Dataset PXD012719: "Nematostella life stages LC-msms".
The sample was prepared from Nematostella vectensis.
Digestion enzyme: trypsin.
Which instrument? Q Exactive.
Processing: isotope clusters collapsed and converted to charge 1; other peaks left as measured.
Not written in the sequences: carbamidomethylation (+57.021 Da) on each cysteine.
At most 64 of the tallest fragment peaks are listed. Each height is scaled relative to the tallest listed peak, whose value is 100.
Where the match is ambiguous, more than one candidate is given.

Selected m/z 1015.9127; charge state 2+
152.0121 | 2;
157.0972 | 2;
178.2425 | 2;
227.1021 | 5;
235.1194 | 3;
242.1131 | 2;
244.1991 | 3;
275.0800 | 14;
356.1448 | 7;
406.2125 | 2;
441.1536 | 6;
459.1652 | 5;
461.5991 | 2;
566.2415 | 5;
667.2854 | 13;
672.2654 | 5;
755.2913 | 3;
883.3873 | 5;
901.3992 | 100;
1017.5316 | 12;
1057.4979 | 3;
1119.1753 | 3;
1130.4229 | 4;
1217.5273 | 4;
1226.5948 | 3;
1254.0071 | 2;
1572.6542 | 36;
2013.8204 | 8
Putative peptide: CGGPSPEECGVPHTCCVK, probability 0.90
Chemical formula: C80H127N25O29S4
Mass error: -0.3 ppm
Bond coverage: 8 of 17
Protein's organism: Nematostella vectensis
Observed mass: 2029.811 Da
Order not fixed by the main ion series: C1-G3, P4-S5, P6-E8, G10-V11, P12-H13, C16-K18
Peak labels:
int(GV) 157.0972
int(PE) 227.1021
int(PH) 235.1194
int(GPS) 242.1131
b3 275.0800
int(PEE) 356.1448
y3 406.2125
b5-H2O 441.1536
b5 459.1652
y4 566.2415
y5 667.2854
int(PEECGV) 672.2654
int(PHTCCV) 755.2913
y7-H2O 883.3873
y7 901.3992
y9 1057.4979
b11 1130.4229
y10 1217.5273
y13 1572.6542